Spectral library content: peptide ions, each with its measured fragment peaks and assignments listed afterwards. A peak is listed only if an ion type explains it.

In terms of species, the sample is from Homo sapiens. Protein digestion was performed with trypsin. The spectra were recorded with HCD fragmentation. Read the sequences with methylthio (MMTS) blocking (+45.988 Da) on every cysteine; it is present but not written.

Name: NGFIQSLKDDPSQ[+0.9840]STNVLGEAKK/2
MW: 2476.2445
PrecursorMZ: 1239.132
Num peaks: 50
120.080 20 imm F
129.102 24 y(1)-H2O
172.071 8 b(2)
200.139 11 int(AK)
242.149 5 int(IQ)
275.207 18 y(2)
311.172 5 int(IQS-H2O)
319.139 68 b(3)
329.181 6 int(IQS)
346.244 20 y(3)
432.223 20 b(4)
475.288 7 y(4)
532.306 30 y(5)
543.257 4 b(5)-NH3
560.278 11 b(5)
629.307 9 b(6)-H2O
630.295 7 b(6)-NH3
645.390 21 y(6)
647.314 11 b(6)
742.392 6 b(7)-H2O
744.474 7 y(7)
760.398 7 b(7)
867.408 6 b(16)^2
916.937 6 b(17)^2
959.507 14 y(18)^2
985.511 5 b(9)-H2O
1003.516 23 b(9)
1014.511 6 y(19)-H2O^2
1015.010 10 y(19)-NH3^2
1023.528 10 y(19)^2
1046.576 12 y(10)
1080.062 11 y(20)^2
1101.521 10 b(10)-NH3
1118.546 68 b(10)
1153.594 6 y(21)^2
1182.110 8 y(22)^2
1230.123 38 prec-H2O^2
1230.619 90 prec-NH3^2
1341.704 7 y(13)-H2O
1359.714 100 y(13)
1431.672 5 b(13)
1474.743 26 y(14)
1572.723 4 y(15)-NH3
1589.768 34 y(15)
1717.859 33 y(16)
1733.777 7 b(16)
1830.940 17 y(17)
1832.883 10 b(17)
1917.981 23 y(18)
1945.953 9 b(18)
Estimated confidence: probable